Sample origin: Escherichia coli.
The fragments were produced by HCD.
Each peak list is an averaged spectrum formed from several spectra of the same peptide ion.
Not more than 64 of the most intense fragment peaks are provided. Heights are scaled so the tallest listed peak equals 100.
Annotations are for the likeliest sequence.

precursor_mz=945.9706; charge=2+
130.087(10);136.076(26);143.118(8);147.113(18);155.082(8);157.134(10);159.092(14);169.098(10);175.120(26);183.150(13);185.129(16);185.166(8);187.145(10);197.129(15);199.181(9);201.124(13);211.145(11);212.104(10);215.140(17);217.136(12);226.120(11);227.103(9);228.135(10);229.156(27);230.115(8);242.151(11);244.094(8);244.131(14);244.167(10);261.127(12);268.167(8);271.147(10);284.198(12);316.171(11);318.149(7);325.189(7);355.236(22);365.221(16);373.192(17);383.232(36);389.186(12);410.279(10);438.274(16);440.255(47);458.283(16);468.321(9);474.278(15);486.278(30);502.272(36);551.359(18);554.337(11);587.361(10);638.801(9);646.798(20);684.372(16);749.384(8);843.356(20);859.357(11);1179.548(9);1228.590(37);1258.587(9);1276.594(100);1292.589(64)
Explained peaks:
- 147.113: y1
- 749.384: y6
- 1179.548: y10
- 1276.594: y11
- 638.801: y11^2
- 185.129: b2
- 502.272: b5
- 130.087: y1-NH3
- 1258.587: y11-H2O
- 268.167: b3-CH4SO
- 438.274: b5-CH4SO
- 551.359: b6-CH4SO
- 157.134: a2
- 474.278: a5
- 284.198: int LGI
- 318.149: int M(ox)LG
- 365.221: int GIPP
- 389.186: int AM(ox)LG
- 159.092: W immonium
Matches:
- IAM(ox)LGIPPSDMSIDWTK	uncertain, 50%
- IAMLGIPPSDM(ox)SIDWTK	uncertain, 40%
Source protein: L-threonine 3-dehydrogenase (tdh, P07913)
Protein positions: 259-275
Protein's organism: Escherichia coli